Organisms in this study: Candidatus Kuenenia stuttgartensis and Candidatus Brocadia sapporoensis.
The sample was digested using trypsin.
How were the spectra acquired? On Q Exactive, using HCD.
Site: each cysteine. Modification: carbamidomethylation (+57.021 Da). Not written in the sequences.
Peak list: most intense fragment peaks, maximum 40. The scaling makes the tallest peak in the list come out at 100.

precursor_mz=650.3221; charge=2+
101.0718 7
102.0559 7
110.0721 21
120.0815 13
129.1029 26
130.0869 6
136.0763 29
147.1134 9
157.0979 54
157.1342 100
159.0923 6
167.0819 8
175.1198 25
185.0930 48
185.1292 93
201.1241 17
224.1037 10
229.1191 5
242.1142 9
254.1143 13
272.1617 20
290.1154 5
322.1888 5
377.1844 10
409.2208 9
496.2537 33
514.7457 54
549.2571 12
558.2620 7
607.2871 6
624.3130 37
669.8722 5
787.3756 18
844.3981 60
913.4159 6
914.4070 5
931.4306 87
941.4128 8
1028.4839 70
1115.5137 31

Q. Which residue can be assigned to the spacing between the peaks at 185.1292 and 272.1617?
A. Gap of 87.0325 observed, consistent with residue mass 87.0320 for serine (S).

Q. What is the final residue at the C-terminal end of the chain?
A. R, arginine.

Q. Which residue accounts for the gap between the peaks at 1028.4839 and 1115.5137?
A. Difference 87.0298, in line with serine (S) (residue mass 87.0320).

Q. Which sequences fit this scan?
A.
* ALSPSGYQSSFR, 99%

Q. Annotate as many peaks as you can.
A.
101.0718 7 imm(Q)
102.0559 7 ?
110.0721 21 ?
120.0815 13 imm(F)
129.1029 26 ?
130.0869 6 ?
136.0763 29 imm(Y)
147.1134 9 ?
157.0979 54 internal SP-CO
157.1342 100 a2
159.0923 6 ?
167.0819 8 internal SP-H2O
175.1198 25 y1
185.0930 48 internal SP
185.1292 93 b2
201.1241 17 internal LS
224.1037 10 internal PSG-H2O
229.1191 5 ?
242.1142 9 internal PSG
254.1143 13 ?
272.1617 20 b3
290.1154 5 ?
322.1888 5 y2
377.1844 10 ?
409.2208 9 y3
496.2537 33 y4
514.7457 54 y9²⁺
549.2571 12 y10-H2O²⁺
558.2620 7 y10²⁺
607.2871 6 y5-NH3
624.3130 37 y5
669.8722 5 ?
787.3756 18 y6
844.3981 60 y7
913.4159 6 y8-H2O
914.4070 5 y8-NH3
931.4306 87 y8
941.4128 8 ?
1028.4839 70 y9
1115.5137 31 y10

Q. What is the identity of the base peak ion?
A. The ion observed at m/z 157.1342 is a2. It represents the first 2 residues (AL), charge 1+, minus CO.